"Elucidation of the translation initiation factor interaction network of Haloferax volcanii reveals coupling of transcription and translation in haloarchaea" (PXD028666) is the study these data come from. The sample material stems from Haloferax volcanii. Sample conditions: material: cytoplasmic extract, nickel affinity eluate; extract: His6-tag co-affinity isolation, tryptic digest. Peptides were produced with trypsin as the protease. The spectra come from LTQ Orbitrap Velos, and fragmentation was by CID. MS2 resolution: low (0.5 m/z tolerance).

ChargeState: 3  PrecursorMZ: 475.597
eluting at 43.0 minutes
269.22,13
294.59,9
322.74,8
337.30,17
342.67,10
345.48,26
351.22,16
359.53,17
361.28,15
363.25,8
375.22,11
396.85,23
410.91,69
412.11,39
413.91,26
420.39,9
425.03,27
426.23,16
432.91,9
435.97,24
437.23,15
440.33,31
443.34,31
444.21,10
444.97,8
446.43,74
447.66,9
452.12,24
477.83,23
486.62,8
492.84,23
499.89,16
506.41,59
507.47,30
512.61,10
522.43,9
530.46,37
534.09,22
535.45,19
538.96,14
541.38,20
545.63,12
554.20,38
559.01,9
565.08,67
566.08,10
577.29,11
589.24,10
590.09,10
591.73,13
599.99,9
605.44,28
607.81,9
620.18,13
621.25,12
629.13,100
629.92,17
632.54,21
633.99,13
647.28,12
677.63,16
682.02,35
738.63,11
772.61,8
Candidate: APQTREHVFLAR - 99%
Modifications: none
Calculated monoisotopic mass: 1423.7684 Da
Bonds covered: 7 of 11
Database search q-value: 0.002
Cleavage: one end was not made by the enzyme
Ion assignments: y(10)^2 at 629.13 | b(7)^2 at 410.91 | y(9)^2 at 565.08 | y(4) at 506.41 | b(5) at 554.20 | y(5) at 605.44 | b(9)^2 at 534.09 | y(11)^2 at 677.63 | a(3) at 269.22